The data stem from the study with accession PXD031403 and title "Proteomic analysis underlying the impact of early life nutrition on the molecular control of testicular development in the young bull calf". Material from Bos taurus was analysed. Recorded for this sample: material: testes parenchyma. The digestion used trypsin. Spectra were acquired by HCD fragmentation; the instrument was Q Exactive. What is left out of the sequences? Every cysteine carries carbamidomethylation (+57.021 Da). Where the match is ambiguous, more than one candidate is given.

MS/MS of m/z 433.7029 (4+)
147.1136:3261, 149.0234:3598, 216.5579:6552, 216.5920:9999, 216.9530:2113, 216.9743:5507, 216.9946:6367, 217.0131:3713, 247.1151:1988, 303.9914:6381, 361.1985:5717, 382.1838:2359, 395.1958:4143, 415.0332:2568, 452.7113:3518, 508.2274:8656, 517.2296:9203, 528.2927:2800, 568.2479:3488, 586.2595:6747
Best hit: ERNEGIEDDEQNRK (probable, 90%)
Modified residues: none; Molecular formula: C67H110N24O30; Monoisotopic mass: 1730.7820 Da; Bond coverage: 5 of 13; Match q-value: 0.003; Source protein: Palmdelphin (PALMD, Q3MHH7); Position in protein: 158-171; Species: Bos taurus; Precursor neutral mass: 1730.782 Da; Order taken from the database: E1-G5, D9-R13
Fragment ions: y1 147.1136, b3-H2O 382.1838, y6 2+ 395.1958, y7 2+ 452.7113, y8-H2O 2+ 508.2274, y8 2+ 517.2296, y4-NH3 528.2927, b5-H2O 568.2479, b5 586.2595